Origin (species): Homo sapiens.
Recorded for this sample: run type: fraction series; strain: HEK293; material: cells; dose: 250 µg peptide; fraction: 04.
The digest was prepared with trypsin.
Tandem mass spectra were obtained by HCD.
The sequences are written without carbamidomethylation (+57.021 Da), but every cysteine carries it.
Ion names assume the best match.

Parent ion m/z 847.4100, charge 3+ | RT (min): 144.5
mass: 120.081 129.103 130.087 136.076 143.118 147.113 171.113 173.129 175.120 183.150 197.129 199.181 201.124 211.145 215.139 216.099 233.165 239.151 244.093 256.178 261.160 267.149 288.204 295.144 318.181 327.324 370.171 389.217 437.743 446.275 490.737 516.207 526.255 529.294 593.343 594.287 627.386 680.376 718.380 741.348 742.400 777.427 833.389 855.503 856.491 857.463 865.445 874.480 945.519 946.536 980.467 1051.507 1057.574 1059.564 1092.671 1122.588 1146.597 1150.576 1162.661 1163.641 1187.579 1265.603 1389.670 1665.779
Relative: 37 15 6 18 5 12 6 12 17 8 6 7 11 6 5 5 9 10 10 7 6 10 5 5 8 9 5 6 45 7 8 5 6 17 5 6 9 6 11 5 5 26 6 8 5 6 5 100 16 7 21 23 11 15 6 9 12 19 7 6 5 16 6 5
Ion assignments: 175.120 = y1 | 288.204 = y2 | 446.275 = y4 | 593.343 = y5 | 680.376 = y6 | 777.427 = y7 | 389.217 = y7++ | 874.480 = y8 | 437.743 = y8++ | 945.519 = y9 | 1059.564 = y10 | 1146.597 = y11 | 1389.670 = y13 | 256.178 = b2 | 718.380 = b6 | 865.445 = b7 | 980.467 = b8 | 490.737 = b8++ | 1051.507 = b9 | 526.255 = b9++ | 1150.576 = b10 | 1265.603 = b11 | 1665.779 = b15 | 833.389 = b15++ | 857.463 = y8-NH3 | 239.151 = b2-NH3 | 120.081 = b2-NH3++ | 1122.588 = a10 | 143.118 = int(AV-CO) | 171.113 = int(AV) | 197.129 = int(TL-H2O) | 215.139 = int(TL) | 216.099 = int(QS) | 244.093 = int(DQ) | 370.171 = int(SNAP)
Assignment: VRPFSMFDAVDQSNAPPSFGTLR picked at isotope +1
Confidence: moderate, 80%
Runners-up: VRPFSMFDAVDQ(+0.98)SNAPPSFGTLR (very low, 10%)
The extra dalton could be deamidation or an isotope peak.
Protein match: Apoptosis-stimulating of p53 protein 2 (TP53BP2, Q13625) | Neutral mass: 2539.208 Da (M+1 peak)